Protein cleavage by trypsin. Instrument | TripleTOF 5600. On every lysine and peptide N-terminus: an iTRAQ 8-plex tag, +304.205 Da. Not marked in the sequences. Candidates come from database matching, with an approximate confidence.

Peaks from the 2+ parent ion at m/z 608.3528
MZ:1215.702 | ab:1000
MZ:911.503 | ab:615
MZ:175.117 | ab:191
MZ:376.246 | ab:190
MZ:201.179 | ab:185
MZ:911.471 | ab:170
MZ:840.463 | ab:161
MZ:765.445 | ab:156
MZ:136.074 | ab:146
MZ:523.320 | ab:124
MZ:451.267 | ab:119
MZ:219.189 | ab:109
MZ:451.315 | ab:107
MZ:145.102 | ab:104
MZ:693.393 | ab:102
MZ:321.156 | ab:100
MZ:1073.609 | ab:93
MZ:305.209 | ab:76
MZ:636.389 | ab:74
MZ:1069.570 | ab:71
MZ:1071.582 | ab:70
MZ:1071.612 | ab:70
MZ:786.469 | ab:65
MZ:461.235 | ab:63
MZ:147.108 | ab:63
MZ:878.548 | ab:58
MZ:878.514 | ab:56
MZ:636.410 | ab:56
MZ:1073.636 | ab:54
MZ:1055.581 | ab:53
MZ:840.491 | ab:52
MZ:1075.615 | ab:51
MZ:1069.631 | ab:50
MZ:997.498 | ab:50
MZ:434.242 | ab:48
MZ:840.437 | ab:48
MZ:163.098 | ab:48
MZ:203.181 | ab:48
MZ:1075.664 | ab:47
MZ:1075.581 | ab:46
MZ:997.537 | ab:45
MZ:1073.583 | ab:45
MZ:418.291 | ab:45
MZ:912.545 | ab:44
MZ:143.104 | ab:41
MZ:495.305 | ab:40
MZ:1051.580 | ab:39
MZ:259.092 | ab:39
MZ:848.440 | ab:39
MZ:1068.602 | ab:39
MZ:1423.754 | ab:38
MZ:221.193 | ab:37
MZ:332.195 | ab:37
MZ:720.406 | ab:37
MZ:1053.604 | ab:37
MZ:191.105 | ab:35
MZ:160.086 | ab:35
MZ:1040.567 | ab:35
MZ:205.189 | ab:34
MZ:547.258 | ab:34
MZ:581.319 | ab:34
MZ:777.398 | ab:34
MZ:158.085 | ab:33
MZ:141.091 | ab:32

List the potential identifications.
AFLELYR
ID confidence: very strong, 99%

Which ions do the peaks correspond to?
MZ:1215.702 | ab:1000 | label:p
MZ:911.503 | ab:615 | label:?
MZ:175.117 | ab:191 | label:y1
MZ:376.246 | ab:190 | label:b1
MZ:201.179 | ab:185 | label:?
MZ:911.471 | ab:170 | label:?
MZ:840.463 | ab:161 | label:y6
MZ:765.445 | ab:156 | label:b4
MZ:136.074 | ab:146 | label:imm(Y)
MZ:523.320 | ab:124 | label:b2
MZ:451.267 | ab:119 | label:y3
MZ:219.189 | ab:109 | label:?
MZ:451.315 | ab:107 | label:?
MZ:145.102 | ab:104 | label:?
MZ:693.393 | ab:102 | label:y5
MZ:321.156 | ab:100 | label:y2-NH3
MZ:1073.609 | ab:93 | label:?
MZ:305.209 | ab:76 | label:?
MZ:636.389 | ab:74 | label:?
MZ:1069.570 | ab:71 | label:?
MZ:1071.582 | ab:70 | label:?
MZ:1071.612 | ab:70 | label:?
MZ:786.469 | ab:65 | label:?
MZ:461.235 | ab:63 | label:?
MZ:147.108 | ab:63 | label:?
MZ:878.548 | ab:58 | label:?
MZ:878.514 | ab:56 | label:b5
MZ:636.410 | ab:56 | label:b3
MZ:1073.636 | ab:54 | label:?
MZ:1055.581 | ab:53 | label:?
MZ:840.491 | ab:52 | label:?
MZ:1075.615 | ab:51 | label:?
MZ:1069.631 | ab:50 | label:?
MZ:997.498 | ab:50 | label:?
MZ:434.242 | ab:48 | label:y3-NH3
MZ:840.437 | ab:48 | label:?
MZ:163.098 | ab:48 | label:?
MZ:203.181 | ab:48 | label:?
MZ:1075.664 | ab:47 | label:?
MZ:1075.581 | ab:46 | label:?
MZ:997.537 | ab:45 | label:?
MZ:1073.583 | ab:45 | label:?
MZ:418.291 | ab:45 | label:?
MZ:912.545 | ab:44 | label:?
MZ:143.104 | ab:41 | label:?
MZ:495.305 | ab:40 | label:?
MZ:1051.580 | ab:39 | label:?
MZ:259.092 | ab:39 | label:?
MZ:848.440 | ab:39 | label:?
MZ:1068.602 | ab:39 | label:?
MZ:1423.754 | ab:38 | label:?
MZ:221.193 | ab:37 | label:?
MZ:332.195 | ab:37 | label:?
MZ:720.406 | ab:37 | label:?
MZ:1053.604 | ab:37 | label:?
MZ:191.105 | ab:35 | label:?
MZ:160.086 | ab:35 | label:?
MZ:1040.567 | ab:35 | label:?
MZ:205.189 | ab:34 | label:?
MZ:547.258 | ab:34 | label:?
MZ:581.319 | ab:34 | label:?
MZ:777.398 | ab:34 | label:?
MZ:158.085 | ab:33 | label:?
MZ:141.091 | ab:32 | label:?

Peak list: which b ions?
b1, b2, b3, b4 and b5.

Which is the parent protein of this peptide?
Transcriptional regulator (TEU_03505, A0A097QSM3), residues 97 to 103.